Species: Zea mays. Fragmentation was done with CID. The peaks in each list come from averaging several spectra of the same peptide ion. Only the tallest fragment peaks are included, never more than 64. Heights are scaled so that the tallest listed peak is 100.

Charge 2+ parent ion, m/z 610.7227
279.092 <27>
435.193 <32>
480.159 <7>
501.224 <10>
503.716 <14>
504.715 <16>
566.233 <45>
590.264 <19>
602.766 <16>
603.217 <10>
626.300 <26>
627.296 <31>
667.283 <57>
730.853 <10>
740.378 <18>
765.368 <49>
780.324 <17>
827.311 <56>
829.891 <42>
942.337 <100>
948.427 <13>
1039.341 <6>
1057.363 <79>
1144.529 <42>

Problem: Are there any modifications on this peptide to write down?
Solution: Yes. Present: carbamidomethylation on C4 and carbamidomethylation on C7.

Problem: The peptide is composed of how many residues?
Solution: 9 residues.

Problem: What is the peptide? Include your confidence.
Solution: YDDC[+57.0215]TMC[+57.0215]QK
Estimated confidence: 99%

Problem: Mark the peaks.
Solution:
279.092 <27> b2+
435.193 <32> y3+
480.159 <7> ?
501.224 <10> ?
503.716 <14> ?
504.715 <16> ?
566.233 <45> y4+
590.264 <19> ?
602.766 <16> ?
603.217 <10> ?
626.300 <26> ?
627.296 <31> ?
667.283 <57> y5+
730.853 <10> ?
740.378 <18> ?
765.368 <49> ?
780.324 <17> ?
827.311 <56> y6+
829.891 <42> ?
942.337 <100> y7+
948.427 <13> ?
1039.341 <6> ?
1057.363 <79> y8+
1144.529 <42> ?

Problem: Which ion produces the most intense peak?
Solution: That's y7+ at m/z 942.337, in other words the last 7 residues (DCTMCQK), charge 1+.

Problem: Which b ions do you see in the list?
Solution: b2.